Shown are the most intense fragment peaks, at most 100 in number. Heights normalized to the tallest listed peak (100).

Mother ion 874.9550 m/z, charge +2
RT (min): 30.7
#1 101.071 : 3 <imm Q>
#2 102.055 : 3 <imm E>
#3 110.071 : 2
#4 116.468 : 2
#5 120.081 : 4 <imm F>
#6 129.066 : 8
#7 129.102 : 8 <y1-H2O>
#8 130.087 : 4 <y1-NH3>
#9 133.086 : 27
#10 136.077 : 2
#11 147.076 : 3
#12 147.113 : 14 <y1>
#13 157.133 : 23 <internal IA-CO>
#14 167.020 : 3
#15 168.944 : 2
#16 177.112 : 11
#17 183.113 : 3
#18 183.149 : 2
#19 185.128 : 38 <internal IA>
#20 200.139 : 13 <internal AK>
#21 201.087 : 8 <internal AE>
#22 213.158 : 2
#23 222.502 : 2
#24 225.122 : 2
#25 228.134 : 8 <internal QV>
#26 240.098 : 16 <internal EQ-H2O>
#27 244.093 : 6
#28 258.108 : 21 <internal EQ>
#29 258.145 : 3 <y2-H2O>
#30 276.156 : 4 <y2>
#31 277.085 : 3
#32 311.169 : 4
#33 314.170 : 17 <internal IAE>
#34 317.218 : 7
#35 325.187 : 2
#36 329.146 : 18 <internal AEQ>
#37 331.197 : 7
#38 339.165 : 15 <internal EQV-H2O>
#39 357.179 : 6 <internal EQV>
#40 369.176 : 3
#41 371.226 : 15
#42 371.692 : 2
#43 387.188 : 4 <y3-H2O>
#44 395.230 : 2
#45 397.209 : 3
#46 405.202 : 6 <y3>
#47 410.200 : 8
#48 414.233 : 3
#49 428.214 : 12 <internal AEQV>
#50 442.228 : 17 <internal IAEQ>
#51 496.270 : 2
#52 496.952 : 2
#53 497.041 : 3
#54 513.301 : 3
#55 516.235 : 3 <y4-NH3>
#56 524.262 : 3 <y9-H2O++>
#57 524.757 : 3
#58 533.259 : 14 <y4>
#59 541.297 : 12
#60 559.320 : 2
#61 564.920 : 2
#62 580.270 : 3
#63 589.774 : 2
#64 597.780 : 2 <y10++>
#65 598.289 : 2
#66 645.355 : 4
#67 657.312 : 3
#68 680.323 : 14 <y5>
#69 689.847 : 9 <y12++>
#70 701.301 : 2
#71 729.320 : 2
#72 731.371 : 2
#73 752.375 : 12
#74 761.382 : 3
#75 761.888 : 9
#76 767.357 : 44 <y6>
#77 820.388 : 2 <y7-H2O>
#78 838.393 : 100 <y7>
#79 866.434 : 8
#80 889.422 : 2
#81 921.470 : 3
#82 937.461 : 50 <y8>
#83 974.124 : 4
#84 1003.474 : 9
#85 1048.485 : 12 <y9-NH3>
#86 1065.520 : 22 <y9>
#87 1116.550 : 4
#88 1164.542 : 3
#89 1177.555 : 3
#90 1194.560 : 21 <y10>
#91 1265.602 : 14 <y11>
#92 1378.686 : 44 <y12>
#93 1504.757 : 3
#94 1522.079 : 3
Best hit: [+43.0058]-KAKIAEQVASFQEEK
Posterior probability: 0.75
Close rivals: KAK[+43.0058]IAEQVASFQEEK (0.15)
Taxon: Homo sapiens
Precursor neutral mass: 1747.895 Da

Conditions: Biological source: Homo sapiens. Which fragmentation method? HCD.